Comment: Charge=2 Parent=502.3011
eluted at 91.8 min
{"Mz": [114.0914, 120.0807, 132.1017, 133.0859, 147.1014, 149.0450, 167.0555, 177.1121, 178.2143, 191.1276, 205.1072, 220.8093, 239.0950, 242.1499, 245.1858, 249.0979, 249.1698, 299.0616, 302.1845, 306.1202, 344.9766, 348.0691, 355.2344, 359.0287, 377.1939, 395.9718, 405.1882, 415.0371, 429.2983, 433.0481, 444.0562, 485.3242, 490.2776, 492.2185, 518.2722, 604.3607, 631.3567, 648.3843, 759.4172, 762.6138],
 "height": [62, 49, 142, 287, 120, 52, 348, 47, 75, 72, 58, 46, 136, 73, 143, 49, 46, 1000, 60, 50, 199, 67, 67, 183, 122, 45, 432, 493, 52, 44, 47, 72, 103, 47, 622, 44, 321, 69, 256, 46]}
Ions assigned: y1-H2O = 114.0914, y1 = 132.1017, y2 = 245.1858, b2 = 249.0979, b3 = 306.1202, y3-H2O = 355.2344, a4 = 377.1939, b4 = 405.1882, a5 = 490.2776, b5 = 518.2722, b6 = 631.3567, b7 = 759.4172
Match: [Gln->pyro-Glu]-QHGVIIQLL, probability 99%
Modifications: cyclisation to pyroglutamate on the N-terminus; Molecular formula: C47H78N12O12; Monoisotopic mass: 1002.5862 Da; Bond coverage: 7 of 8; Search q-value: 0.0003; Organism: Homo sapiens; Measured neutral mass: 1002.588 Da

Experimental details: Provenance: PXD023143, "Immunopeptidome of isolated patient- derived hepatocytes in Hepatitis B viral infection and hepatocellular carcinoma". Derived from Homo sapiens. Sample conditions: extract: HLA-I bound peptides (immunoprecipitation). These are peptides measured without any protease digest. Tandem mass spectra were obtained on Orbitrap Fusion Lumos by means of HCD fragmentation.